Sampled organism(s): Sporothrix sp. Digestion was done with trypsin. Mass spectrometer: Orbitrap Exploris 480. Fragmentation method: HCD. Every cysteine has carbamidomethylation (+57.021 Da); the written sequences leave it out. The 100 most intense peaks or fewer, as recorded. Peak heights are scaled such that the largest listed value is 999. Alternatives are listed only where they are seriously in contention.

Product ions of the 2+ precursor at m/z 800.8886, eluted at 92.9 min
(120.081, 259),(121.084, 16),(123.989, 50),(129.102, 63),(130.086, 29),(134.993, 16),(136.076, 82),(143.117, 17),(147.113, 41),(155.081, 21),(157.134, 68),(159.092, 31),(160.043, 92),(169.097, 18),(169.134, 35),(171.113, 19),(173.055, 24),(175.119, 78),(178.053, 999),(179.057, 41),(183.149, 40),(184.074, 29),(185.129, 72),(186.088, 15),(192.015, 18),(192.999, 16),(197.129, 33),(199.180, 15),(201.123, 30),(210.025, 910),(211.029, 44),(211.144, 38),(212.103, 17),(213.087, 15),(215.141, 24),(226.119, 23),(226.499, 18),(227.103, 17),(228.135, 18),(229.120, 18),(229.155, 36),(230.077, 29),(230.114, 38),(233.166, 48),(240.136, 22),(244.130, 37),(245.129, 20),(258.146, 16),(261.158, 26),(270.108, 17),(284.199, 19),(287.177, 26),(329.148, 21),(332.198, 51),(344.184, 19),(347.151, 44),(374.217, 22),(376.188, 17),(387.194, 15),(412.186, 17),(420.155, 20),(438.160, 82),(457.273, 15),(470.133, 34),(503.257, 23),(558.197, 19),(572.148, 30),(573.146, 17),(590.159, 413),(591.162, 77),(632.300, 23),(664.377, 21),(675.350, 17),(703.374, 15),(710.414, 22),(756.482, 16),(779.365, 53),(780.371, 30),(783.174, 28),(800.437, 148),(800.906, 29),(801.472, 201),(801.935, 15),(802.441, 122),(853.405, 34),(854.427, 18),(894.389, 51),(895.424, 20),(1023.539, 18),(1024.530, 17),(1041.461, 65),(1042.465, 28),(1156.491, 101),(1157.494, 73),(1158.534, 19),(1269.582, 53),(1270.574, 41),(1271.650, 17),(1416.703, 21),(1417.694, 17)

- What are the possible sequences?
  * ALFLDFDFEEAQR: 99%

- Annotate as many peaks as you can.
  120.081 = imm. F, 121.084 = imm. F 13C, 157.134 = a2, 175.119 = y1, 185.129 = b2, 332.198 = b3, 374.217 = y3, 503.257 = y4, 632.300 = y5, 779.365 = y6, 780.371 = y6 13C, 894.389 = y7, 1041.461 = y8, 1042.465 = y8 13C, 1156.491 = y9, 1157.494 = y9 13C, 1269.582 = y10

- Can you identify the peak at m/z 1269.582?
  The peak at m/z 1269.582 belongs to y10, i.e. the last 10 residues (LDFDFEEAQR), charge 1+.

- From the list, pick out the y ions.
  y1, y3, y4, y5, y6, y7, y8, y9 and y10.